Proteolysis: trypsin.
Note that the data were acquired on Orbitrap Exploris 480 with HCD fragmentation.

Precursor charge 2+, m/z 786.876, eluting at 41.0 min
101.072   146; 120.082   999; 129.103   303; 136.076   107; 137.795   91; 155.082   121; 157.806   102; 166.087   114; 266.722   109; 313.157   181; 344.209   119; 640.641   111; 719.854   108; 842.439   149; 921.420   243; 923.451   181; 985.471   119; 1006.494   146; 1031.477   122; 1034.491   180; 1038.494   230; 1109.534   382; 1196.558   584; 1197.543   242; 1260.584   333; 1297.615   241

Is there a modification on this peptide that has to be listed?
None to report.

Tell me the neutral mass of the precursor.
First m/z − 1.00728, then × 2: 1571.737 Da.

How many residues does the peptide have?
Peptide length = 14 residues.

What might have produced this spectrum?
AGFTSADDRLPEFF (99%)

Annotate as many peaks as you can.
mz,ion
120.082,immonium F
1196.558,y10
1109.534,y9
1260.584,b12
921.420,b9
1297.615,y11
1038.494,y8
313.157,y2
923.451,y7
1034.491,b10
1006.494,a10
101.072,a2
166.087,y1